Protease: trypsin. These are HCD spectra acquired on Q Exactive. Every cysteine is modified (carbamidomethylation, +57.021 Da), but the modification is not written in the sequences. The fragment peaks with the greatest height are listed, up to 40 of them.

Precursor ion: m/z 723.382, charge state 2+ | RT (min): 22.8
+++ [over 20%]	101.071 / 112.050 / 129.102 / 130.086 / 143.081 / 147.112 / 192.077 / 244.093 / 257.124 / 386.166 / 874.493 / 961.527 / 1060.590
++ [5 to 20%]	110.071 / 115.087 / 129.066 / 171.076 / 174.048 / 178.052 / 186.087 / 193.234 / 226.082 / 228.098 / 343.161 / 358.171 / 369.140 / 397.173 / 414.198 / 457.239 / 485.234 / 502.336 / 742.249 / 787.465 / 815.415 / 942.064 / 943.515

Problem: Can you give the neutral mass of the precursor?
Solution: 1444.749 Da, found by subtracting 1.00728 from the m/z and multiplying the difference by 2.

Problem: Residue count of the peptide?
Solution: Length: 14 residues.

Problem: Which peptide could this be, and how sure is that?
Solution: AANEVSSADVKQVK
Posterior probability: 99%

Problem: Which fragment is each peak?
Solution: 101.071 = imm Q | 115.087 = a2 | 129.102 = y1-H2O | 130.086 = y1-NH3 | 143.081 = b2 | 147.112 = y1 | 186.087 = internal AN | 226.082 = internal NE-H2O | 244.093 = internal NE | 257.124 = b3 | 343.161 = internal NEV | 358.171 = a4 | 369.140 = b4-NH3 | 386.166 = b4 | 414.198 = internal ANEV | 457.239 = a5 | 485.234 = b5 | 502.336 = y4 | 787.465 = y7 | 874.493 = y8 | 943.515 = y9-H2O | 961.527 = y9 | 1060.590 = y10